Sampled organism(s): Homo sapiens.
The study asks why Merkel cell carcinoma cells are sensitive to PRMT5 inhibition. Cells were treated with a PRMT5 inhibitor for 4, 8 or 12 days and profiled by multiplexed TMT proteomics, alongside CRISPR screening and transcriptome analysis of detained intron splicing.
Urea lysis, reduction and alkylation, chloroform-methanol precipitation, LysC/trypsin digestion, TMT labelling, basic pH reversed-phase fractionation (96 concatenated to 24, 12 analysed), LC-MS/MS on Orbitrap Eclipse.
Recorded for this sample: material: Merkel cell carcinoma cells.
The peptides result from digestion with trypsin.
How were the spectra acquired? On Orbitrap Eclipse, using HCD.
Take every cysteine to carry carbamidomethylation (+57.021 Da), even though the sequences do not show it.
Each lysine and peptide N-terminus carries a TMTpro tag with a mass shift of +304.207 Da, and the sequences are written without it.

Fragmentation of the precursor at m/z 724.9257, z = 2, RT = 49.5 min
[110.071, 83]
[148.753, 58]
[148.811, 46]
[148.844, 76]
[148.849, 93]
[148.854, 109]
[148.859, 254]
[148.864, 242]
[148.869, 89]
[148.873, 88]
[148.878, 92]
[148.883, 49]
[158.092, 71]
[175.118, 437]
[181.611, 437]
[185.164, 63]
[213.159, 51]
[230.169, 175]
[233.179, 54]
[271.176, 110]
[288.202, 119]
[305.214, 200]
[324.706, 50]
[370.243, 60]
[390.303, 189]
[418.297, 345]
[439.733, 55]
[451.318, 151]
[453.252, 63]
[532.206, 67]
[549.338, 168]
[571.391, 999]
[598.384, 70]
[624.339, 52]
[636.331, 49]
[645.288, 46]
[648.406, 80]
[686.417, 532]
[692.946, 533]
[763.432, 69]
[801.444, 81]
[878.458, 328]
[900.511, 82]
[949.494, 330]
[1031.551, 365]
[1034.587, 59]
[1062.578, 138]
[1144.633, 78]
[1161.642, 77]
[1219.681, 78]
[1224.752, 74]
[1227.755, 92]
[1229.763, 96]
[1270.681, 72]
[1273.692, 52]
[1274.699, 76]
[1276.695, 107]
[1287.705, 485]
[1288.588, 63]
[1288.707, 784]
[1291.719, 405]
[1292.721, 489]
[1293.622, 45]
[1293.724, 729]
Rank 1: IMVDDAIVIR, probability 0.99
Mods: only the fixed ones
Elemental formula: C58[13C]7H114N14[15N]2O18S
Source protein: Autophagy-related protein 2 homolog B (ATG2B, Q96BY7)
Ion assignments:
* 158.092 = y1-17
* 175.118 = y1
* 271.176 = y2-17
* 288.202 = y2
* 305.214 = whole tag
* 370.243 = y3-17
* 390.303 = a1
* 418.297 = b1
* 549.338 = b2
* 571.391 = y5
* 648.406 = b3
* 686.417 = y6
* 763.432 = b4
* 801.444 = y7
* 878.458 = b5
* 900.511 = y8
* 949.494 = b6
* 1031.551 = y9
* 1034.587 = a7
* 1062.578 = b7
* 1161.642 = b8